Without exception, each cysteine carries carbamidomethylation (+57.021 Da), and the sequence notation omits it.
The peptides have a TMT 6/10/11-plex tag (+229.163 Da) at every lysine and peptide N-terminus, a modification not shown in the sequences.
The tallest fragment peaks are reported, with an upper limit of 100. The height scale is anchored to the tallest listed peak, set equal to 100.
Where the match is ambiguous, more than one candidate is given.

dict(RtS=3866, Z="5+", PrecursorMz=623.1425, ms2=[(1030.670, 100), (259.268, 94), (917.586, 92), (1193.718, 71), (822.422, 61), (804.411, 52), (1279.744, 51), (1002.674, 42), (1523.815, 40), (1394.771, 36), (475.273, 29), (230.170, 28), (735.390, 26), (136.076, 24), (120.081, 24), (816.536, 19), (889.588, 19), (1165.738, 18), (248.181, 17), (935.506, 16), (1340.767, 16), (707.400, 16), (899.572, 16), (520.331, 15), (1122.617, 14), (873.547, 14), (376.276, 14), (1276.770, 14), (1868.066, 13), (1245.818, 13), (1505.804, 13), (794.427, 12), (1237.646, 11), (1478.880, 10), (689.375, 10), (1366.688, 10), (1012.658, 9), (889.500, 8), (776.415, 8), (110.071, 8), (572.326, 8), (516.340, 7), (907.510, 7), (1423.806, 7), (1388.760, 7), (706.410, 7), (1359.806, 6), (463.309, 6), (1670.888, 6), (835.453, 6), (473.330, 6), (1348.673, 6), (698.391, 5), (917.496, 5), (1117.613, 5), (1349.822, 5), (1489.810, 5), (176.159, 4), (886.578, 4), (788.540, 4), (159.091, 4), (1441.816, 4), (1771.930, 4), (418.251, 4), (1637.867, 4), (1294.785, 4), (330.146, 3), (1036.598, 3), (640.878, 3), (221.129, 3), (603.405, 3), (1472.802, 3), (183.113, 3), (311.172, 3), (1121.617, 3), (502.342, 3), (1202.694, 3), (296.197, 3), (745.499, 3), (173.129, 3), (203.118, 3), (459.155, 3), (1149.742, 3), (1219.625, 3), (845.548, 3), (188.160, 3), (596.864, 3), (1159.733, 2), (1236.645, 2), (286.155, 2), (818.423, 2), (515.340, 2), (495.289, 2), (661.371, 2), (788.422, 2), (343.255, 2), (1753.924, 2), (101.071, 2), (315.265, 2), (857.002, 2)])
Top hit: GKTATIYM[Oxidation]TFEN[Deamidated]SKEWGSK (prob. 0.98)
Matched intensity: 47%; Bonds covered: 15 of 18; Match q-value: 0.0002; Source protein: Spore coat protein GerQ (gerQ, P39620); Location: 108-126; Taxon: Bacillus subtilis
Identified fragments: 1030.670 (b6); 917.586 (b5); 1279.744 (y7); 1002.674 (a6); 1523.815 (y9); 1394.771 (y8); 230.170 (tag ion); 136.076 (Y immonium); 120.081 (F immonium); 816.536 (b4); 889.588 (a5); 1340.767 (b8); 899.572 (b5-H2O); 520.331 (y3); 376.276 (y1); 1276.770 (b8-CH4SO); 1505.804 (y9-H2O); 1012.658 (b6-H2O); 1423.806 (b9-H2O); 706.410 (y4); 463.309 (y2); 1670.888 (y10); 835.453 (y5); 788.540 (a4); 159.091 (W immonium); 1441.816 (b9); 1771.930 (y11); 745.499 (b3); 596.864 (y6^2); 818.423 (y5-NH3); 1753.924 (y11-H2O)

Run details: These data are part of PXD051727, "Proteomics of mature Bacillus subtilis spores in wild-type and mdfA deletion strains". Sampled organism(s): Bacillus subtilis PY79. Proteolytic enzyme: trypsin. Acquisition was done on Orbitrap Fusion.